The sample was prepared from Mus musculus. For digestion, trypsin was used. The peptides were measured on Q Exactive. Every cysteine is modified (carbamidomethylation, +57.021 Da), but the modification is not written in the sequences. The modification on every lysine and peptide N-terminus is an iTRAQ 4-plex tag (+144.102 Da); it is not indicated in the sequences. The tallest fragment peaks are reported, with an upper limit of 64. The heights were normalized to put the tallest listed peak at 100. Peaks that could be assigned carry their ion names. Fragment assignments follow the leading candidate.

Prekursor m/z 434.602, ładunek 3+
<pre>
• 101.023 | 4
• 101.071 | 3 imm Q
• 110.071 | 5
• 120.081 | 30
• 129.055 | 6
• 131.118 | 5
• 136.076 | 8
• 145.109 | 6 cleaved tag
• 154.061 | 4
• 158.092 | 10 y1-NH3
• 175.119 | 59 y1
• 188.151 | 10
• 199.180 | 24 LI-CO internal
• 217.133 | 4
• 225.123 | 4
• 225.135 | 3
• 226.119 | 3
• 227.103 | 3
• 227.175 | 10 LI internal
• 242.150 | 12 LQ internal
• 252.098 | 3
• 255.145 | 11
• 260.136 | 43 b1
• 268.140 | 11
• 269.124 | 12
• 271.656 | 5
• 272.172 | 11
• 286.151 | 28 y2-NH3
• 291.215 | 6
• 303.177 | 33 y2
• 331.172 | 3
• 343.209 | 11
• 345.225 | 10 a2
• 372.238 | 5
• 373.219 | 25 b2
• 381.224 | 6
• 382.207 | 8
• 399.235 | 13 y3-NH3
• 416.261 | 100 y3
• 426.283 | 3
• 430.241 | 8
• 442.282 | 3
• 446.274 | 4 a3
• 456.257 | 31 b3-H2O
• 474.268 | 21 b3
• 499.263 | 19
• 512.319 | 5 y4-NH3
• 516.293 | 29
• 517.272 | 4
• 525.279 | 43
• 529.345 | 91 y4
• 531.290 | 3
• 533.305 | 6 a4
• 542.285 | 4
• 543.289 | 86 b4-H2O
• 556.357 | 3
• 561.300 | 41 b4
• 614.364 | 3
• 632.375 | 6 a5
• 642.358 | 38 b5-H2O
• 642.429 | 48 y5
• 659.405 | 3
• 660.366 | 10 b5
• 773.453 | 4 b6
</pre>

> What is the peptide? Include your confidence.
- DLTSVLILQR 0.99

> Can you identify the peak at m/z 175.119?
mz=175.119; ion=y1; description=the last residue (R), charge 1+

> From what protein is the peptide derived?
Spectrin beta chain, erythrocytic (Sptb, P15508), residues 660 to 669.

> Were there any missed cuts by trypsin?
None.